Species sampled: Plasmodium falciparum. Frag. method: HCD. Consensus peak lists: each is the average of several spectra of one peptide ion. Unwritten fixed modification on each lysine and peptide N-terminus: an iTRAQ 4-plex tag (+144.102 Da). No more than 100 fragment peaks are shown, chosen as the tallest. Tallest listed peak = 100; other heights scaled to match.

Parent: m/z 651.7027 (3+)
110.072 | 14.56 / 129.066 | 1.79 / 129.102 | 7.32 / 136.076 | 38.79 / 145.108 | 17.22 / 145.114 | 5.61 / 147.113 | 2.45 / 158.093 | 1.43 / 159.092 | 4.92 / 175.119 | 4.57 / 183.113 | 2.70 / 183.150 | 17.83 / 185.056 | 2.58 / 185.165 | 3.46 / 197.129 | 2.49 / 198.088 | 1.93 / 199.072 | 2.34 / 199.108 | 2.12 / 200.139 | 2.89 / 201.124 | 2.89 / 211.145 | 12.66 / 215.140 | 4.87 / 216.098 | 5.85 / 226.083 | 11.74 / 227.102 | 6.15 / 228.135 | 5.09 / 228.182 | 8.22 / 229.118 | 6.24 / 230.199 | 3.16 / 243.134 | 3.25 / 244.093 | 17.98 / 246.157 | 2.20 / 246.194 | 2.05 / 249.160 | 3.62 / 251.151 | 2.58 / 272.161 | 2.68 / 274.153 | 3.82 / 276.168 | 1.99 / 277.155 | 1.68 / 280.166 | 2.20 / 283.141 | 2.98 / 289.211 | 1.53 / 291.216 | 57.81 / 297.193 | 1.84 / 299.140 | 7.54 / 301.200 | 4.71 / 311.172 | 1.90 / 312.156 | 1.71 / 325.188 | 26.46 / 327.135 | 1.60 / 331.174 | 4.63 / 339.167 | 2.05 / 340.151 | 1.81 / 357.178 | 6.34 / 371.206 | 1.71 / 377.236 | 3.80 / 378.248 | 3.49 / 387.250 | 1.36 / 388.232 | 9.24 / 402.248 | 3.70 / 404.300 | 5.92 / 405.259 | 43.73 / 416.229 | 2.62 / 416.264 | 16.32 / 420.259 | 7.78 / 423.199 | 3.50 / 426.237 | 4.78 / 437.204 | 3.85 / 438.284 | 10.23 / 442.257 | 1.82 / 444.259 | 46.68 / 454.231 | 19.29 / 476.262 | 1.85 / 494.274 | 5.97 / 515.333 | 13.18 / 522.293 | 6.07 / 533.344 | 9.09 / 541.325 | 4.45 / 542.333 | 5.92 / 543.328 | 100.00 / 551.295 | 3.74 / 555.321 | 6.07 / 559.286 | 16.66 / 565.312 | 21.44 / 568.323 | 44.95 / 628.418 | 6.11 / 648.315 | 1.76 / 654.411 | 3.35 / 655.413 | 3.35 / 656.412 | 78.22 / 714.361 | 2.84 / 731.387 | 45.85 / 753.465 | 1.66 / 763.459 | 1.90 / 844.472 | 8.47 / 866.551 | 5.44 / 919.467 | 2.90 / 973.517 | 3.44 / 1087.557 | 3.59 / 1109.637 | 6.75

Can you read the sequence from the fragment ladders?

The precursor has m/z 651.7027 and charge 3+, which gives a neutral mass of 1952.086 Da.

Take water plus a proton (19.018) as the start and read the y series from the C-terminus:
y1 291.216: +272.198 = K(+144.10)
y2 405.259: +114.043 = N
y3 568.323: +163.064 = Y
y4 731.387: +163.064 = Y
y5 844.472: +113.085 = L/I
y6 973.517: +129.045 = E
y7 1087.557: +114.040 = N
MH+ - last y ion: 865.54 = residues not identified by this step

Stepping through the b ions from the N-terminus, beginning from a proton (1.007):
b1 274.153: +273.146 = E with the terminal +144.10
b2 331.174: +57.021 = G
b3 444.259: +113.085 = L/I
b4 543.328: +99.069 = V
b5 656.412: +113.084 = L/I
b6 753.465: +97.053 = P
b7 866.551: +113.086 = L/I
b9 1109.637: +243.086 = a gap that may be D + Q, or E + N, or G + W (this step gives no order)

Peptide match EGLVIPLNEIYYNK; calc. mass 1952.086 Da. The steps do not tell L from I, so the letters chosen there are not shown by the ladders.

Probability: 99%
Peak assignments: {"543.33": "b4", "656.41": "b5", "291.22": "y1", "444.26": "b3", "731.39": "y4", "568.32": "y3", "405.26": "y2", "136.08": "Y immonium", "325.19": "internal PLN", "454.23": "internal PLNE", "244.09": "internal NE", "183.15": "internal IP-CO", "145.11": "cleaved tag", "416.26": "a3", "515.33": "a4", "211.15": "internal IP", "226.08": "internal NE-H2O", "388.23": "y2-NH3", "844.47": "y5", "299.14": "internal YY-CO", "1109.64": "b9", "357.18": "internal LNE", "628.42": "a5", "216.10": "internal NE-CO", "866.55": "b7", "228.14": "internal LN", "215.14": "internal EI-CO", "331.17": "b2", "274.15": "b1", "551.30": "y3-NH3", "249.16": "internal IY-CO", "1087.56": "y7", "973.52": "y6", "243.13": "internal EI", "200.14": "internal LN-CO", "714.36": "y4-NH3", "246.16": "a1", "339.17": "internal LNE-H2O", "277.16": "internal IY", "753.47": "b6", "327.14": "internal YY", "387.25": "y2-H2O"}